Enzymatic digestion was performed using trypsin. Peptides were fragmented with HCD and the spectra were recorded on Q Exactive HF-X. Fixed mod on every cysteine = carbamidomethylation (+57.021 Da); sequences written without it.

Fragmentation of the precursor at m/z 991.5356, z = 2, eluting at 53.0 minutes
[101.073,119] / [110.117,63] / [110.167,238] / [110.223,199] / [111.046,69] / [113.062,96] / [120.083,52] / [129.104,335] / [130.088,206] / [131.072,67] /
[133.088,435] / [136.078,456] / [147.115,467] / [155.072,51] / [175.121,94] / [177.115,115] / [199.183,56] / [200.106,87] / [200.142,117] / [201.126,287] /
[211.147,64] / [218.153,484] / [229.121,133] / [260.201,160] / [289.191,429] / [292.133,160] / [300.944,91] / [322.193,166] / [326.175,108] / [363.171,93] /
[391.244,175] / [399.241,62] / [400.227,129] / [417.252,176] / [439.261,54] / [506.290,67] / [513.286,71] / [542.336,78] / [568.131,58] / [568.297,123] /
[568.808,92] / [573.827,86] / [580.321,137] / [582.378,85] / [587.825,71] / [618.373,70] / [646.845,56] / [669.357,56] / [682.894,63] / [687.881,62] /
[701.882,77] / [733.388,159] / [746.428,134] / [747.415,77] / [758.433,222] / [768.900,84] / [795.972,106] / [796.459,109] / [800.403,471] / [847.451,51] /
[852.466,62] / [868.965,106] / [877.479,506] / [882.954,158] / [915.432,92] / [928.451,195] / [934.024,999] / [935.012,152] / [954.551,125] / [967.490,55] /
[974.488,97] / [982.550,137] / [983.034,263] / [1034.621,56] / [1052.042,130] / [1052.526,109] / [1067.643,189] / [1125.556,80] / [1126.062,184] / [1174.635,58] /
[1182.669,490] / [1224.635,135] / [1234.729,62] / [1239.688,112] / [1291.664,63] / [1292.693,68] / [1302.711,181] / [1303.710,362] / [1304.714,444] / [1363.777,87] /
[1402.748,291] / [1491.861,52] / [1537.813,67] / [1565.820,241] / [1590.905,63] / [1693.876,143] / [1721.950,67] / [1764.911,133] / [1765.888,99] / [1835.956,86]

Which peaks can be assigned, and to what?
147.115 y1, 218.153 y2, 289.191 y3, 417.252 y4, 580.321 y5, 800.403 y7, 915.432 y8, 1224.635 y11, 877.479 y15^2, 934.024 y16^2, 229.121 b2, 326.175 b3, 439.261 b4, 758.433 b6, 954.551 b8, 1067.643 b9, 1182.669 b10, 1239.688 b11, 1402.748 b12, 701.882 b12^2, 1565.820 b13, 1693.876 b14, 847.451 b14^2, 1764.911 b15, 882.954 b15^2, 1835.956 b16, 129.104 y1-H2O, 130.088 y1-NH3, 200.142 y2-H2O, 399.241 y4-H2O, 400.227 y4-NH3, 868.965 y15-NH3^2, 201.126 a2, 200.106 int QA, 211.147 int LP, 292.133 int YQ, 363.171 int YQA, 101.073 Q immonium, 136.078 Y immonium

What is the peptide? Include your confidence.
DLPLYRPVIDGYYQAAK
ID confidence: very strong

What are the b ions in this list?
b2, b3, b4, b6, b8, b9, b10, b11, b12, b13, b14, b15 and b16.